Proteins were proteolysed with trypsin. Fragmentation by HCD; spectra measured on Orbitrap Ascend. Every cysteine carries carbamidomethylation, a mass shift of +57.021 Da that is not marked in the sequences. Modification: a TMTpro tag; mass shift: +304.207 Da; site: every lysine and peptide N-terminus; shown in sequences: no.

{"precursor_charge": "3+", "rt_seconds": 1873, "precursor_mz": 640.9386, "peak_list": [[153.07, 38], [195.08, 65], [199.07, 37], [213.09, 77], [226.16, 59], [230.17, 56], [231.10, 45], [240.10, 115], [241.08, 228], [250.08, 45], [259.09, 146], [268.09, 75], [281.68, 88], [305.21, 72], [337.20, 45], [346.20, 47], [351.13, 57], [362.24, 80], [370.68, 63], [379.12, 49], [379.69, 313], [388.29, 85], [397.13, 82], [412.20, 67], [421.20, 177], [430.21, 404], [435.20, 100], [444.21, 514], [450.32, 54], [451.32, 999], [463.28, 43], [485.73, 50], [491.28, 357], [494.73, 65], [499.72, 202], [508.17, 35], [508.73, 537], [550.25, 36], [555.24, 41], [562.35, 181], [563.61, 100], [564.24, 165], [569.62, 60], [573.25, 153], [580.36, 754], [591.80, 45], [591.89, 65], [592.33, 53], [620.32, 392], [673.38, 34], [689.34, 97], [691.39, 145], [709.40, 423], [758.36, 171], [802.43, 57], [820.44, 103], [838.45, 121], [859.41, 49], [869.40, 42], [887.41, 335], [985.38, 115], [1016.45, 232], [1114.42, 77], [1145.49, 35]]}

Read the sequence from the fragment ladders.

The precursor has m/z 640.9386 and charge 3+, which gives a neutral mass of 1919.794 Da.

y ions, from the C-terminus, starting at water plus a proton (19.018):
y1 451.32: +432.30 = K(+304.21)
y2 580.36: +129.04 = E
y3 709.40: +129.04 = E
y4 838.45: +129.05 = E
MH+ - last y ion: 1082.35 = a gap that this step does not resolve

b series, read from the N-terminus, beginning at a proton (1.007):
b1 362.24: +361.23 = G with the terminal +304.21
b2 491.28: +129.04 = E
b3 620.32: +129.04 = E

Across the two ladders, b 620.32 to the complement of y 838.45: 463.04 = a gap that this step does not resolve

These steps get as far as GEE{463.04}EEEK, leaving the gaps open.

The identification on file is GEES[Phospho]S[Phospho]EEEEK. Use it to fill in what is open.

S[Phospho]S[Phospho]E accounts for the 463.04 gap (calc. 463.039).
The peptide's calculated mass is 1919.794 Da.

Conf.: confident
Matched peaks: 226.16 is y1++, 231.10 is int EE-CO, 241.08 is int EE-H2O, 259.09 is int EE, 281.68 is y2-H2O++, 305.21 is intact tag, 346.20 is y3-H2O++, 362.24 is b1, 451.32 is y1, 463.28 is a2, 491.28 is b2, 562.35 is y2-H2O, 580.36 is y2, 592.33 is a3, 620.32 is b3, 689.34 is b4-H3PO4, 691.39 is y3-H2O, 709.40 is y3, 820.44 is y4-H2O, 838.45 is y4, 985.38 is b6-H3PO4, 1114.42 is b7-H3PO4